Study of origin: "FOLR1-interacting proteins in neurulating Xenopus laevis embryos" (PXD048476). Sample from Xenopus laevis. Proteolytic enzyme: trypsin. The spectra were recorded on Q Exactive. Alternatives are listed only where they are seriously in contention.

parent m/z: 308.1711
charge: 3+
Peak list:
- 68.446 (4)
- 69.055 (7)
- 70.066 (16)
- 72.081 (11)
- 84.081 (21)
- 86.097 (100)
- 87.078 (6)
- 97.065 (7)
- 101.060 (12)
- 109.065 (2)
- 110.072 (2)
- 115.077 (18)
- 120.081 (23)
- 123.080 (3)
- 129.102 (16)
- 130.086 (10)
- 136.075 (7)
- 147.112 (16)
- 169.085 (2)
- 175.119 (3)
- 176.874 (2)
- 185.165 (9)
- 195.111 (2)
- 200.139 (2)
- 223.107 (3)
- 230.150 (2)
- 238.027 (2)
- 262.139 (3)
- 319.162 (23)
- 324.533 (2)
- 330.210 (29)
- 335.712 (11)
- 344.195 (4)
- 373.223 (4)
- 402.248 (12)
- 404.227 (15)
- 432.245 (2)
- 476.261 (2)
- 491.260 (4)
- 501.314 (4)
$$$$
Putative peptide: KTNFLGDK
Confidence: very high, 99%
Next best: n/a
Formula: C41H67N11O13
Calculated monoisotopic mass: 921.4920 Da
Precursor mass error: -0.6 ppm
Matched intensity: 53%
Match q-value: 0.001
Protein match: Vitellogenin-A1 (LOC108714181, A0A1L8GLM1)
Location: 1337-1344
Species: Xenopus laevis
Measured neutral mass: 921.491 Da
Residues whose order the peaks leave open: K1-T2
Explained peaks:
- 84.081: immonium K-NH3
- 86.097: immonium L/I
- 120.081: immonium F
- 129.102: y1-H2O
- 130.086: y1-NH3
- 147.112: y1
- 230.150: b2
- 262.139: y2
- 319.162: y3
- 344.195: b3
- 432.245: y4
- 491.260: b4